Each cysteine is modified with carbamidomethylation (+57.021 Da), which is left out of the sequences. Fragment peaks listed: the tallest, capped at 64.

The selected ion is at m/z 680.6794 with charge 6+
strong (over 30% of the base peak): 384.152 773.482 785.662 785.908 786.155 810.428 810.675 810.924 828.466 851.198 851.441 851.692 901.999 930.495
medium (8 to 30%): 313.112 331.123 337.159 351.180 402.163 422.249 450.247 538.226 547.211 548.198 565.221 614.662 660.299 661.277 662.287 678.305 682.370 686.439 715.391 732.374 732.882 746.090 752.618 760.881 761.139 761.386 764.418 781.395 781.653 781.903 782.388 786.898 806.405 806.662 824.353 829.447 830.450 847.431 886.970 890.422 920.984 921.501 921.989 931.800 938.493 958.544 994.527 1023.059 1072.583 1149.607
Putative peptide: DNTAYLYVVNHPNMDSTVEIFKFEEQQRSLIHLK, highly likely, 90%
Mods: none; Monoisotopic mass: 4078.0259 Da; Intensity explained: 29%; Backbone bonds with an ion: 11 of 33; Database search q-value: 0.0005; Species: Mus musculus; Observed mass: 4078.033 Da
Peak assignments: 313.112 b3-H2O | 331.123 b3 | 384.152 b4-H2O | 402.163 b4 | 450.247 internal VVNH | 547.211 b5-H2O | 548.198 b5-NH3 | 565.221 b5 | 660.299 b6-H2O | 661.277 b6-NH3 | 678.305 b6 | 682.370 y16+++ | 715.391 y17+++ | 764.418 y12++ | 824.353 b7-NH3 | 828.466 y13++ | 901.999 y14++ | 930.495 y23+++ | 958.544 y15++ | 1023.059 y16++ | 1072.583 y17++

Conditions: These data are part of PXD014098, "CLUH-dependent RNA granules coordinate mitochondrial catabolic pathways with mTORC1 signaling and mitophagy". Species: Mus musculus. enzyme=trypsin. Precursors were fragmented using HCD; instrument: Q Exactive.